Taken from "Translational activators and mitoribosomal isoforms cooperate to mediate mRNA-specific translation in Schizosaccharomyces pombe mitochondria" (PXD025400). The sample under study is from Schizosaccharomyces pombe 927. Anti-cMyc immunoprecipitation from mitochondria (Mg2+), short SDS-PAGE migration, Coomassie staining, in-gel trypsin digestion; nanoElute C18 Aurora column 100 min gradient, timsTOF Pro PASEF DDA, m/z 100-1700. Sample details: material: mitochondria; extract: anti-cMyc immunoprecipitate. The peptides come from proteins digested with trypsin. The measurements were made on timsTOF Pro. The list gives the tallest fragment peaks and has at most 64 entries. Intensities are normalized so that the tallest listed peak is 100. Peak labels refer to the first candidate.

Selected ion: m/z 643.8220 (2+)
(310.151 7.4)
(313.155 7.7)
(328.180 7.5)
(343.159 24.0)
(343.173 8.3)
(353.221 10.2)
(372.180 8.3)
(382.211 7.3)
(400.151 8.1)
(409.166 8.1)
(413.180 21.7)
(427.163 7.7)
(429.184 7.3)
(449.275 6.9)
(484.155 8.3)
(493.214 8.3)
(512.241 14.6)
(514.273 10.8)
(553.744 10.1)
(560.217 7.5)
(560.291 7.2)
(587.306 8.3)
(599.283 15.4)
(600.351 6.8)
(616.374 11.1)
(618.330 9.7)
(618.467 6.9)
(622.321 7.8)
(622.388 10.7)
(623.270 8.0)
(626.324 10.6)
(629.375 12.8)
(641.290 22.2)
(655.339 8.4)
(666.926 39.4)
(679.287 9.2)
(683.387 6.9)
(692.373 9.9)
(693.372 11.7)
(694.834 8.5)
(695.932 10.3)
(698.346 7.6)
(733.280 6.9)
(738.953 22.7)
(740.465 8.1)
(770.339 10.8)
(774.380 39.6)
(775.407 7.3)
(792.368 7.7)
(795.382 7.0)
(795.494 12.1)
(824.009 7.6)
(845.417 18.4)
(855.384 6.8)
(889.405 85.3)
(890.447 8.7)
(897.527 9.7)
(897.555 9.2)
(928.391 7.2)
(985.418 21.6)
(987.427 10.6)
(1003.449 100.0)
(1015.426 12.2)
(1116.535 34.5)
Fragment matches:
m/z 343.16: IND internal
m/z 493.21: y8-H2O^2
m/z 626.32: y5-NH3
m/z 774.38: y6
m/z 889.41: y7
m/z 1003.45: y8
m/z 1116.54: y9
ID: GIINDMPELER
Reliability: 0.90
Mods: none
Molecular formula: C54H91N15O19S
Calculated monoisotopic mass: 1285.6336 Da
Matched intensity: 33%
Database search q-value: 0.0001
Organism: Schizosaccharomyces pombe
Measured neutral mass: 1285.629 Da